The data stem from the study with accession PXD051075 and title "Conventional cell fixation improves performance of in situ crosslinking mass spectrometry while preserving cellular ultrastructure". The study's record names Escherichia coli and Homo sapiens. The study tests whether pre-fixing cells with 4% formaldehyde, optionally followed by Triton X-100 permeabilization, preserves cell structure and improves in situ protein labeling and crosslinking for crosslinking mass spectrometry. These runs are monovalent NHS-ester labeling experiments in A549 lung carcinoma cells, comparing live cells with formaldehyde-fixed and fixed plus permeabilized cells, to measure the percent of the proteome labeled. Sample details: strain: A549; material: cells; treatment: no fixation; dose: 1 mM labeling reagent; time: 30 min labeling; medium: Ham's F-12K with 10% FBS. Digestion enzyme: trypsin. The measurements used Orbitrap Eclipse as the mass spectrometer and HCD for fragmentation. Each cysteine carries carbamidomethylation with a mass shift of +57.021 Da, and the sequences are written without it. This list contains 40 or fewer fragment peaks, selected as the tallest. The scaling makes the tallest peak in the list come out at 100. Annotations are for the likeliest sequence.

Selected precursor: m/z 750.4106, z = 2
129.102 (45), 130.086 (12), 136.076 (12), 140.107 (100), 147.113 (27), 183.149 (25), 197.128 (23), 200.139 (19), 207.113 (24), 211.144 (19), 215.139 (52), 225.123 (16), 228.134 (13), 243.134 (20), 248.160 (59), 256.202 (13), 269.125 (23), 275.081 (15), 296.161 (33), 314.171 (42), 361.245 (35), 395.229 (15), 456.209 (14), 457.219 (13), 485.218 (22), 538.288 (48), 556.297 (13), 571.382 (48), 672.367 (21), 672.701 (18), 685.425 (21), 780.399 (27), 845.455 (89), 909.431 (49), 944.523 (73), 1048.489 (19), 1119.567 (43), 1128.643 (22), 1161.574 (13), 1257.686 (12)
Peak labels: y1 (147.113); y2 (248.160); y3 (361.245); y5 (571.382); y6 (685.425); y7 (845.455); y8 (944.523); y9 (1128.643); y10 (1257.686); b2 (243.134); b4 (556.297); y1-H2O (129.102); y1-NH3 (130.086); b2-H2O (225.123); b4-H2O (538.288); a2 (215.139); int(PI-CO) (183.149); int(PI) (211.144); int(CN) (275.081); int(EK[Propionyl]-H2O) (296.161); int(EK[Propionyl]) (314.171); int(CNPI) (485.218)
Candidates, best first:
1) ELEK[Propionyl]VCNPIITK: fairly confident
PTMs: propionylation on K4
Elemental formula: C66H114N16O21S
Monoisotopic mass: 1498.8065 Da
Matched intensity: 62%
Bond coverage: 9 of 11
Protein: Heat shock cognate 71 kDa protein (HSPA8, P11142)
Taxon: Homo sapiens
Precursor neutral mass: 1498.807 Da